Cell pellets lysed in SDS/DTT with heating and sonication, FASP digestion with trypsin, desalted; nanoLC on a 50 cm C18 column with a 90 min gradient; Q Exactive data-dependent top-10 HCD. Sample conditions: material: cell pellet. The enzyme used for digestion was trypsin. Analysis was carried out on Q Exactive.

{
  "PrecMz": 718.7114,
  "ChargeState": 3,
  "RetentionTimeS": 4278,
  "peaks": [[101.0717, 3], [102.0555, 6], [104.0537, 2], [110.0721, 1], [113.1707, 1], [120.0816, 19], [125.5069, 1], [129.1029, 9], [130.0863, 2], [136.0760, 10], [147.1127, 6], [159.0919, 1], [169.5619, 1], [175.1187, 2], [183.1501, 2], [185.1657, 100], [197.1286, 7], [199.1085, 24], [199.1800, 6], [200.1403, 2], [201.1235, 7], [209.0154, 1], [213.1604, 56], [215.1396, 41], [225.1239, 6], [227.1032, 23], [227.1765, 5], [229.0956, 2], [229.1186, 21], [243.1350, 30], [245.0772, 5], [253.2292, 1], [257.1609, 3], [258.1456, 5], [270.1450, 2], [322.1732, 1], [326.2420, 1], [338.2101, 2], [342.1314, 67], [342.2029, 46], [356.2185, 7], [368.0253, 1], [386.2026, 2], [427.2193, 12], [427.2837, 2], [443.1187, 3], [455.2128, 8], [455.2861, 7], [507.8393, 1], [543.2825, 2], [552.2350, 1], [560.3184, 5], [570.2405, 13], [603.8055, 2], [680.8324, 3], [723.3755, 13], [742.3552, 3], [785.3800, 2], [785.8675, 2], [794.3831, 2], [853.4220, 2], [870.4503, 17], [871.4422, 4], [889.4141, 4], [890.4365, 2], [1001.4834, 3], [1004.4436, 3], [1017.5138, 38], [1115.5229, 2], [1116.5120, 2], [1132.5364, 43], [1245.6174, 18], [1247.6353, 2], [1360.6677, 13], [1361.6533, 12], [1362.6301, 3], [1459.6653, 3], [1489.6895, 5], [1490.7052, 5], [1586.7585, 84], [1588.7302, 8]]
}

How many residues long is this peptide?
A total of 17 residues.

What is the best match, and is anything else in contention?
  LVELIPEDIDFFYREQK 99%

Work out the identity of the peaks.
y1 147.1127; y4 560.3184; y5 723.3755; y6 870.4503; y7 1017.5138; y8 1132.5364; y9 1245.6174; y10 1360.6677; y10++ 680.8324; y11 1489.6895; y12 1586.7585; b2 213.1604; b3 342.2029; b4 455.2861; y1-H2O 129.1029; y1-NH3 130.0863; y2-H2O 257.1609; y2-NH3 258.1456; y3-H2O 386.2026; y4-NH3 543.2825; y6-NH3 853.4220; y6-NH3++ 427.2193; y8-NH3 1115.5229; y12-NH3++ 785.3800; a2 185.1657; internal-PE-CO 199.1085; internal-LI-CO 199.1800; internal-VE-CO 201.1235; internal-EL-CO 215.1396; internal-EL-H2O 225.1239; internal-PE 227.1032; internal-LI 227.1765; internal-VE 229.1186; internal-EL 243.1350; internal-ED 245.0772; internal-ELI-H2O 338.2101; internal-PED 342.1314; internal-ELI 356.2185; internal-IPED 455.2128; internal-PEDID 570.2405; imm(Q) 101.0717; imm(E) 102.0555; imm(F) 120.0816; imm(Y) 136.0760; y11 13C 1490.7052